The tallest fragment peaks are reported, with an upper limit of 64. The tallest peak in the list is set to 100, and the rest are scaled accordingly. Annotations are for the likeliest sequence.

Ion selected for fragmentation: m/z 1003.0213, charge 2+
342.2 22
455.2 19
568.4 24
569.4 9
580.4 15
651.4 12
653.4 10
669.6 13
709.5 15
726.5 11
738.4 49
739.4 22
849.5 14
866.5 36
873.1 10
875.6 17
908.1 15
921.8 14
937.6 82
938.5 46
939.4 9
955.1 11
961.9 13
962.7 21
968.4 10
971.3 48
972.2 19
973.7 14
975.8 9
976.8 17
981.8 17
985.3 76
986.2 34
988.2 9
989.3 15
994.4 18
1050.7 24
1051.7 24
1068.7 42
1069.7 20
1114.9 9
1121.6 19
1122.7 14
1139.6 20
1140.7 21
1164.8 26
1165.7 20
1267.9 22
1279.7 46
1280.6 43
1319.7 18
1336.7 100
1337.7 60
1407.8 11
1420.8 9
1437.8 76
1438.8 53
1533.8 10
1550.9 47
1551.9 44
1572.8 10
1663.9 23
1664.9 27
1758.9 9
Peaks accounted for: y13 1336.7; y9 937.6; y14 1437.8; y13 iso1 1337.7; y14 iso1 1438.8; y7 738.4; y15 1550.9; y9 iso1 938.5; y12 1279.7; y15 iso1 1551.9; y12 iso1 1280.6; b10 1068.7; y8 866.5; y16 iso1 1664.9; y11 1164.8; b5 568.4; y10 1050.7; y16 1663.9; b12 1267.9; b3 342.2; y7 iso1 739.4; b11 1139.6; b10 iso1 1069.7; y11 iso1 1165.7; b4 455.2; b11-H2O 1121.6; p-H2O^2 994.4; y13-NH3 1319.7; y5 580.4; b7-NH3 709.5; y8-NH3 849.5; b6 669.6; b6-H2O 651.4; b14-H2O 1407.8; b7 726.5; y15-NH3 1533.8; y17-H2O^2 873.1; b15 1572.8; y14-NH3 1420.8; b5 iso1 569.4
Hits: {"NQVILTGN[+0.9840]NIAQGTFNATK": "low", "NQVILTGNN[+0.9840]IAQGTFNATK": "low"}
The peaks do not settle the modification site.
Neutral mass: 2004.028 Da

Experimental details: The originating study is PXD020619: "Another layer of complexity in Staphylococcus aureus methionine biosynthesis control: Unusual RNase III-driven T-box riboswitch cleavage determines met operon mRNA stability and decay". Species sampled: Staphylococcus aureus subsp. aureus str. Newman. Conditions of this sample: strain: Newman; material: cells; medium: chemically defined medium without methionine; treatment: methionine addition after methionine deprivation; dose: 10 mM methionine; time: 60 min after methionine addition; method: Orbitrap Elite, label-free. Digestion enzyme: trypsin. Dissociation method: CID. Expect fragment mass errors of up to 0.5 m/z.